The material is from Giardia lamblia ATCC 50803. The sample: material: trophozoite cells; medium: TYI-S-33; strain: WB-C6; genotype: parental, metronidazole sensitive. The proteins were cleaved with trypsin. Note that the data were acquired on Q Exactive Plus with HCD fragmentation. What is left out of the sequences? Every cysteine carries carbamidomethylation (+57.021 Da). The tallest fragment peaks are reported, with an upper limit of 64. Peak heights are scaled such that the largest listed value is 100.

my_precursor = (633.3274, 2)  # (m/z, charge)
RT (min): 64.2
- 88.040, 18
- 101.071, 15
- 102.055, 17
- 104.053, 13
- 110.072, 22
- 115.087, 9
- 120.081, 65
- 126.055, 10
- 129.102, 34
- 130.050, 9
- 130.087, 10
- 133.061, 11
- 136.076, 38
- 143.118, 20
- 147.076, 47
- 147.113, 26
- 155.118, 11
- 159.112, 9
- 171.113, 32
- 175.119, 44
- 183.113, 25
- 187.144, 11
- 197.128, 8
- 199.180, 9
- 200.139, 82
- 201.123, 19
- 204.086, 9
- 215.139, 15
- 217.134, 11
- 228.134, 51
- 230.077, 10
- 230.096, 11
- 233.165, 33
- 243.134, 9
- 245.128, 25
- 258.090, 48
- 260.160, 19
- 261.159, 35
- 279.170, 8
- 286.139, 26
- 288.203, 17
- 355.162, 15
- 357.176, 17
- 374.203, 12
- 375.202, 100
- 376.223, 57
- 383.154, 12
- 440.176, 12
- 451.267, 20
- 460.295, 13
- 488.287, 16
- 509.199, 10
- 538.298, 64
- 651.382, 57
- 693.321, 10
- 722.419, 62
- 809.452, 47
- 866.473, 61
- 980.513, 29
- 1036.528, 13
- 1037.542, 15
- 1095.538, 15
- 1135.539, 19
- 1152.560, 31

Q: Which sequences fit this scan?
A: LGDNGSALSYLR
Reliability: 0.99

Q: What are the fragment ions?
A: [(88.040, "immonium D"), (136.076, "immonium Y"), (143.118, "a2"), (171.113, "b2"), (175.119, "y1"), (286.139, "b3"), (288.203, "y2"), (383.154, "b4-NH3"), (440.176, "b5-NH3"), (451.267, "y3"), (538.298, "y4"), (651.382, "y5"), (722.419, "y6"), (809.452, "y7"), (866.473, "y8"), (980.513, "y9"), (1095.538, "y10"), (1135.539, "y11-NH3"), (1152.560, "y11")]

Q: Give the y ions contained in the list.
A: y1, y2, y3, y4, y5, y6, y7, y8, y9, y10 and y11.